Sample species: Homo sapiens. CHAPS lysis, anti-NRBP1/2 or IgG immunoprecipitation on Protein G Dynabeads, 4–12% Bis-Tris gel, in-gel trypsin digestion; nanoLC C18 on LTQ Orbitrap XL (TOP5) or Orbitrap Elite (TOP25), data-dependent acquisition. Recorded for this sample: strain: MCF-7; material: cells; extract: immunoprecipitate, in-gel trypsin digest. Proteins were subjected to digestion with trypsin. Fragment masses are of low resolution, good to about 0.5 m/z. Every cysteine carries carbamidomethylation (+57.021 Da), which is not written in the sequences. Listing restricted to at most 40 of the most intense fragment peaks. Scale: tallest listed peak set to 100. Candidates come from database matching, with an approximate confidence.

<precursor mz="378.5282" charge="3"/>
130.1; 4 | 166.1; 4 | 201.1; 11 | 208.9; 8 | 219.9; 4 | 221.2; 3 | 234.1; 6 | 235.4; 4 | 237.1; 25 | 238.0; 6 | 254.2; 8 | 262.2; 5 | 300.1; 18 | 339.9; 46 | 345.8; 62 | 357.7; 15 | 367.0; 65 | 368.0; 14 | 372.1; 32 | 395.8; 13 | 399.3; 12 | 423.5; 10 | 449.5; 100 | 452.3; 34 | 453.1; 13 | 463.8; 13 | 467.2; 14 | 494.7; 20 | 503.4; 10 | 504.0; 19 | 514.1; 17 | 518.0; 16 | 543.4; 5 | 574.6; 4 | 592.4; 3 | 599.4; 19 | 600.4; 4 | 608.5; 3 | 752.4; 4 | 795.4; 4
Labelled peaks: 262.2 is y2 +DK, 399.3 is y3 +H, 599.4 is y5 +GE(me), 449.5 is y9(2+), 518.0 is y10(2+) +H, 345.8 is y10(3+), 237.1 is b2 +VH, 592.4 is b7, 494.7 is b10(2+) +E(me)HD, 130.1 is y1-NH3, 300.1 is y9(3+) or y5(2+), 600.4 is y5 13C
Candidate sequences:
1. VHGGALGE(me)HDK, 90%
PTMs: methylation on E8
Theoretical neutral mass: 1132.5625 Da
Mass error: +0.2 ppm
Explained intensity: 42%
Backbone bonds with an ion: 7 of 10
Protein's organism: Homo sapiens
Precursor neutral mass: 1132.563 Da